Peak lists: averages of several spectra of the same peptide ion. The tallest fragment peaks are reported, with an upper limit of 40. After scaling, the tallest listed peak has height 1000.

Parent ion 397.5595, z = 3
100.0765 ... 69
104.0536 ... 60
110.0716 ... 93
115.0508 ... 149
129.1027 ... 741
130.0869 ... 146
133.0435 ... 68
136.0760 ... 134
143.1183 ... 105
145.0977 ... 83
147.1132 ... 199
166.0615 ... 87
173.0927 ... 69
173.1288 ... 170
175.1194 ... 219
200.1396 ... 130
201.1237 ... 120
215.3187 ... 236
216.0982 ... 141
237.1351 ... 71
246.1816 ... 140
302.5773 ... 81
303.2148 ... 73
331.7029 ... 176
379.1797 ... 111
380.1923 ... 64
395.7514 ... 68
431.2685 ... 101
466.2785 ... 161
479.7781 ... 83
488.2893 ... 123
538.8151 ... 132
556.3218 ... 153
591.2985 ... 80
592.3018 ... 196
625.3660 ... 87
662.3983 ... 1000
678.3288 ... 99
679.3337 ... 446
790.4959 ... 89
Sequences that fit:
  (carb)-ATNAKPVYKR [99%]
Modifications: carbamylation on the N-terminus | Elemental formula: C52H87N17O15 | Monoisotopic mass: 1189.6568 Da | Intensity explained: 42% | Backbone bonds with an ion: 8 of 9 | Protein's organism: Escherichia coli | Residues whose order the peaks leave open: P6-V7
Assigned peaks:
100.0765 ... 69 "unknown"
104.0536 ... 60 "unknown"
110.0716 ... 93 "unknown"
115.0508 ... 149 "b1"
129.1027 ... 741 "unknown"
130.0869 ... 146 "unknown"
133.0435 ... 68 "unknown"
136.0760 ... 134 "immonium Y"
143.1183 ... 105 "unknown"
145.0977 ... 83 "unknown"
147.1132 ... 199 "unknown"
166.0615 ... 87 "unknown"
173.0927 ... 69 "unknown"
173.1288 ... 170 "unknown"
175.1194 ... 219 "y1"
200.1396 ... 130 "int AK"
201.1237 ... 120 "unknown"
215.3187 ... 236 "unknown"
216.0982 ... 141 "b2"
237.1351 ... 71 "unknown"
246.1816 ... 140 "unknown"
302.5773 ... 81 "unknown"
303.2148 ... 73 "y2"
331.7029 ... 176 "y5^2"
379.1797 ... 111 "unknown"
380.1923 ... 64 "unknown"
395.7514 ... 68 "y6^2"
431.2685 ... 101 "y7^2"
466.2785 ... 161 "y3"
479.7781 ... 83 "y8-NH3^2"
488.2893 ... 123 "y8^2"
538.8151 ... 132 "y9^2"
556.3218 ... 153 "unknown"
591.2985 ... 80 "unknown"
592.3018 ... 196 "unknown"
625.3660 ... 87 "unknown"
662.3983 ... 1000 "y5"
678.3288 ... 99 "unknown"
679.3337 ... 446 "unknown"
790.4959 ... 89 "y6"

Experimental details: organism=Escherichia coli. The technique used to fragment the peptides was HCD.